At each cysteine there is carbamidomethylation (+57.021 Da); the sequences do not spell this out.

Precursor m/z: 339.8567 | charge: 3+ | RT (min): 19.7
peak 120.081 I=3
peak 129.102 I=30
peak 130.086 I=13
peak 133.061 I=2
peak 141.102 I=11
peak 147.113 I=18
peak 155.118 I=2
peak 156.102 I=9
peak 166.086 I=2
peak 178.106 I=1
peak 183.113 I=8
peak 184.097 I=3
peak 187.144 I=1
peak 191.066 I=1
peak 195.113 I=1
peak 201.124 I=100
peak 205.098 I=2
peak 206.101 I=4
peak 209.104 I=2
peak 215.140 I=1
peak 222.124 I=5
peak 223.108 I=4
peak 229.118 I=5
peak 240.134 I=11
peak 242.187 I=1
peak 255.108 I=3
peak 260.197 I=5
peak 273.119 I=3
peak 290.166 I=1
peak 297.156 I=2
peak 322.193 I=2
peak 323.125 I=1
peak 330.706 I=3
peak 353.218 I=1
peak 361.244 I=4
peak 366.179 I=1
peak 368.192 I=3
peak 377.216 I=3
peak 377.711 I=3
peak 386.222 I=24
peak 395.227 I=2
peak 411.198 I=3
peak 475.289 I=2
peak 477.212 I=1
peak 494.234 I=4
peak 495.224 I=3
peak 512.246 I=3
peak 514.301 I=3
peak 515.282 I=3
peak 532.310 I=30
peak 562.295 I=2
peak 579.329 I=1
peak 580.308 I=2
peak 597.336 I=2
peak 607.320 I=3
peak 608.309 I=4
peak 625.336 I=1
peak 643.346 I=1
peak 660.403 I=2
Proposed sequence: DIEKGNTIK, 99%
Modifications: none
Elemental formula: C43H76N12O16
Theoretical neutral mass: 1016.5502 Da
Error: -1.9 ppm
Bonds covered: 7 of 8
Taxon: Homo sapiens
Order not shown by the fragments: D1-I2
Fragment assignments:
* 129.102 = y1-H2O
* 130.086 = y1-NH3
* 147.113 = y1
* 187.144 = internal TI-CO
* 201.124 = a2
* 215.140 = internal TI
* 229.118 = b2
* 242.187 = y2-H2O
* 255.108 = internal GNT-H2O
* 260.197 = y2
* 273.119 = internal GNT
* 322.193 = y6-NH3(2+)
* 330.706 = y6(2+)
* 361.244 = y3
* 386.222 = y7-H2O(2+)
* 395.227 = y7(2+)
* 475.289 = y4
* 514.301 = y5-H2O
* 515.282 = y5-NH3
* 532.310 = y5
* 660.403 = y6

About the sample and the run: Derived from Homo sapiens. Note that fragmentation was by HCD.